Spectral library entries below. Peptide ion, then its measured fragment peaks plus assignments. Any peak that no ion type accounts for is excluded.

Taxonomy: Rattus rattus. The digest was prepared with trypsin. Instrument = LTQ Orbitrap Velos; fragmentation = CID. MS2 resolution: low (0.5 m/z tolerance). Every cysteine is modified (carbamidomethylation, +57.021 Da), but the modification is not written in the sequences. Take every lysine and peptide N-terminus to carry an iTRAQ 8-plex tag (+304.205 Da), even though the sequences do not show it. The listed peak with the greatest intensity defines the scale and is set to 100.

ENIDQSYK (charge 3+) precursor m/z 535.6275
307.8 (int. 7.64) "y2²⁺"
388.8 (int. 8.02) "b4²⁺"
406.5 (int. 9.00) "y4-H2O²⁺ or a1"
415.2 (int. 17.57) "y4²⁺"
434.3 (int. 12.96) "b1"
451.4 (int. 100.00) "y1"
452.5 (int. 19.81) "y1 isotope"
487.4 (int. 36.50) "b6-H2O²⁺"
496.4 (int. 58.50) "b6²⁺"
548.3 (int. 20.84) "b2"
549.3 (int. 3.68) "b2 isotope"
614.4 (int. 49.27) "y2"
615.4 (int. 11.73) "y2 isotope"
661.4 (int. 31.37) "b3"
662.4 (int. 7.54) "b3 isotope"
683.5 (int. 3.58) "y3-H2O"
701.5 (int. 29.39) "y3"
702.5 (int. 6.36) "y3 isotope"
776.5 (int. 16.94) "b4"
777.5 (int. 5.50) "b4 isotope"
829.6 (int. 3.77) "y4"
904.6 (int. 8.44) "b5"
905.6 (int. 3.48) "b5 isotope"
926.6 (int. 2.71) "y5-H2O"
973.6 (int. 19.27) "b6-H2O"
991.6 (int. 7.86) "b6"
992.5 (int. 3.61) "b6 isotope"
Confidence: very high, 99%

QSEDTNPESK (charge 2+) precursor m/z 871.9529
433.5 (int. 20.91) "b1 or y1-H2O"
451.5 (int. 11.58) "y1"
492.5 (int. 5.59) "a2"
538.4 (int. 14.37) "y2"
631.5 (int. 6.69) "b3-H2O"
649.4 (int. 8.76) "b3"
667.4 (int. 8.73) "y3"
736.4 (int. 6.08) "a4"
764.5 (int. 100.00) "b4 or y4"
979.7 (int. 91.31) "y6"
980.7 (int. 39.94) "y6 isotope"
1094.6 (int. 9.08) "y7"
1310.9 (int. 14.59) "y9"
Confidence: very high, 99%

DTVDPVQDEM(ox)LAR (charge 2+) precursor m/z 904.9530
420.3 (int. 20.78) "b1"
421.4 (int. 2.83) "b1 isotope"
503.3 (int. 3.21) "b2-H2O"
521.4 (int. 8.50) "b2"
592.5 (int. 4.94) "a3"
602.5 (int. 2.84) "b3-H2O"
620.4 (int. 9.14) "b3"
621.5 (int. 2.30) "b3 isotope"
635.5 (int. 10.41) "y5"
636.5 (int. 5.63) "y5 isotope"
717.4 (int. 4.52) "b4-H2O"
732.5 (int. 1.76) "y6-H2O"
735.5 (int. 100.00) "b4"
736.5 (int. 29.03) "b4 isotope"
913.6 (int. 1.78) "b6-H2O"
1057.7 (int. 3.73) "y9-NH3"
1059.6 (int. 5.65) "b7"
1074.7 (int. 75.68) "y9"
1075.6 (int. 32.15) "y9 isotope"
1174.7 (int. 15.71) "b8"
1175.7 (int. 2.05) "b8 isotope"
1189.8 (int. 3.42) "y10"
1389.9 (int. 12.93) "y12"
1390.9 (int. 1.95) "y12 isotope"
Confidence: very high, 99%

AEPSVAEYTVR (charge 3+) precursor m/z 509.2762
175.1 (int. 6.20) "y1"
274.3 (int. 16.15) "y2"
369.9 (int. 19.10) "y6²⁺"
375.3 (int. 30.54) "y3"
376.4 (int. 41.36) "b1"
377.4 (int. 4.62) "b1 isotope"
385.9 (int. 74.66) "b5-H2O²⁺"
394.8 (int. 16.53) "b5²⁺"
419.5 (int. 13.92) "y7²⁺"
421.4 (int. 6.54) "b6-H2O²⁺"
430.3 (int. 40.16) "b6²⁺"
477.3 (int. 8.78) "a2"
505.3 (int. 13.67) "b2"
520.3 (int. 8.68) "y4-H2O"
538.3 (int. 87.11) "y4"
539.3 (int. 19.09) "y4 isotope"
627.1 (int. 33.59) "b9²⁺"
649.4 (int. 10.97) "y5-H2O"
667.4 (int. 82.76) "y5"
668.4 (int. 16.86) "y5 isotope"
671.4 (int. 34.40) "b4-H2O"
672.4 (int. 4.89) "b4-H2O isotope"
689.5 (int. 25.71) "b4"
690.4 (int. 4.44) "b4 isotope"
720.4 (int. 11.15) "y6-H2O"
721.5 (int. 3.08) "y6-H2O isotope"
738.5 (int. 100.00) "y6"
739.5 (int. 26.83) "y6 isotope"
770.5 (int. 8.28) "b5-H2O"
788.5 (int. 44.51) "b5"
789.6 (int. 10.88) "b5 isotope"
837.6 (int. 8.42) "y7"
859.6 (int. 12.54) "b6"
860.6 (int. 3.96) "b6 isotope"
924.6 (int. 2.90) "y8"
988.6 (int. 11.21) "b7"
Confidence: very high, 99%

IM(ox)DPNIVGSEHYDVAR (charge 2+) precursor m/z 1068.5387
345.3 (int. 5.18) "y3"
390.4 (int. 2.44) "a1"
418.4 (int. 12.24) "b1"
419.5 (int. 1.46) "b1 isotope"
565.4 (int. 1.50) "b2"
623.4 (int. 1.58) "y5"
680.4 (int. 36.69) "b3"
681.4 (int. 7.48) "b3 isotope"
760.4 (int. 10.18) "y6"
761.5 (int. 4.47) "y6 isotope"
1004.6 (int. 2.61) "b6"
1005.6 (int. 1.90) "b6 isotope"
1033.6 (int. 18.25) "y9"
1034.6 (int. 8.86) "y9 isotope"
1103.6 (int. 5.18) "b7"
1104.7 (int. 2.63) "b7 isotope"
1132.6 (int. 8.74) "y10"
1133.6 (int. 6.74) "y10 isotope"
1376.7 (int. 2.08) "b10"
1438.7 (int. 3.26) "y13-H2O"
1439.7 (int. 4.90) "y13-NH3"
1440.9 (int. 3.16) "y13-NH3 isotope"
1456.7 (int. 94.34) "y13"
1457.7 (int. 100.00) "y13 isotope"
1554.8 (int. 1.68) "y14-NH3"
1571.8 (int. 4.33) "y14"
1718.7 (int. 5.25) "y15"
1791.9 (int. 4.47) "b13"
1792.9 (int. 5.08) "b13 isotope"
Confidence: very high, 99%

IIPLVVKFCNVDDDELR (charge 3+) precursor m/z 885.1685
288.3 (int. 16.50) "y2"
390.4 (int. 14.84) "a1"
417.4 (int. 29.15) "y3"
418.4 (int. 76.22) "b1"
419.4 (int. 7.72) "b1 isotope"
531.4 (int. 55.08) "b2"
532.3 (int. 39.38) "y4"
533.4 (int. 10.37) "y4 isotope"
647.4 (int. 42.31) "y5"
648.4 (int. 14.21) "y5 isotope"
741.6 (int. 10.02) "b4"
762.4 (int. 15.56) "y6"
840.6 (int. 22.68) "b5"
841.7 (int. 14.18) "b5 isotope"
897.3 (int. 7.11) "b10²⁺"
907.8 (int. 8.62) "y12²⁺"
939.7 (int. 14.83) "b6"
956.9 (int. 6.98) "y13²⁺"
975.5 (int. 14.82) "y8"
976.5 (int. 8.92) "y8 isotope"
1004.3 (int. 21.52) "b12²⁺"
1062.0 (int. 65.48) "b13²⁺ or y15²⁺"
1119.0 (int. 100.00) "y16²⁺"
1135.5 (int. 16.21) "y9"
1136.5 (int. 10.60) "y9 isotope"
1183.9 (int. 17.10) "b15²⁺"
1282.5 (int. 25.32) "y10"
1283.6 (int. 16.70) "y10 isotope"
Confidence: very high, 99%